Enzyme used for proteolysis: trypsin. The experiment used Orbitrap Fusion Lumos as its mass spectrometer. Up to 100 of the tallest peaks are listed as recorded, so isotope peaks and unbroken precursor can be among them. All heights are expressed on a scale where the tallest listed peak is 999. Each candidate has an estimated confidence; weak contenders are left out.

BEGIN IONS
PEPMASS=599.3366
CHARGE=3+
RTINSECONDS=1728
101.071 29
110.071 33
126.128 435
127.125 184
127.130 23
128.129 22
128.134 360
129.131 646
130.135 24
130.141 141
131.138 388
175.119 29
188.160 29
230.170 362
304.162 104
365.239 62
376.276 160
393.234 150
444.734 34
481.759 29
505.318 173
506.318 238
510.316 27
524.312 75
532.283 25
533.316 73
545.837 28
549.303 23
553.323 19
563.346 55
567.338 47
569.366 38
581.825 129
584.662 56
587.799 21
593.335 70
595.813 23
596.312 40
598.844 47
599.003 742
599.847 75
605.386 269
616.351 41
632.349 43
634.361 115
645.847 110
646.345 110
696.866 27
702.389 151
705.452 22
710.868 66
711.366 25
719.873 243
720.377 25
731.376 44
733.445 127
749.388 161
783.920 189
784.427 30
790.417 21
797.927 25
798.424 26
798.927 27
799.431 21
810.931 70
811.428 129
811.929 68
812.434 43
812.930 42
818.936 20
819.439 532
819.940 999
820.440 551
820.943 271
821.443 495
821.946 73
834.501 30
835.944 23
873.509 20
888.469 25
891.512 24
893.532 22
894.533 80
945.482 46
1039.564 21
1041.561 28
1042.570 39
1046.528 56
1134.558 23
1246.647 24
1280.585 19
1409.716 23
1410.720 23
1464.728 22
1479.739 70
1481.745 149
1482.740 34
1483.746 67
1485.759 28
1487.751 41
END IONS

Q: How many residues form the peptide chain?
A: Number of residues: 11.

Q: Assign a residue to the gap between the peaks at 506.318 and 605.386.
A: Spacing 99.068 -> valine (V), residue mass 99.068.

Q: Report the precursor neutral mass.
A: Computed: 1794.988 Da. Method: (m/z − 1.00728) × 3.

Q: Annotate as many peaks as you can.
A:
376.276,y1
505.318,y2
634.361,y3
749.388,y4
481.759,y6++
532.283,y7++
596.312,y8++
645.847,y9++
702.389,y10++
393.234,b1
506.318,b2
605.386,b3
733.445,b4
891.512,b6
524.312,b7++
581.825,b8++
646.345,b9++
710.868,b10++
616.351,y3-H2O
731.376,y4-H2O
888.469,y5-NH3
444.734,y5-NH3++
945.482,y6-NH3
1046.528,y7-NH3
587.799,y8-NH3++
873.509,b6-H2O
365.239,a1
705.452,a4
593.335,precursor-H2O+++
101.071,immonium Q
230.170,cleaved tag
126.128,reporter ion
127.125,reporter ion
127.130,reporter ion
128.129,reporter ion
128.134,reporter ion
129.131,reporter ion
130.135,reporter ion
130.141,reporter ion
131.138,reporter ion
711.366,b10++ isotope

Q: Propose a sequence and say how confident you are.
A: (tmt)-YLVQTGRDEEK(tmt)
Estimated confidence: 99%
Not ruled out: none in contention

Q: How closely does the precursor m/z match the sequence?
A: By calculation the m/z is 599.3367, which means an error of -0.1 ppm.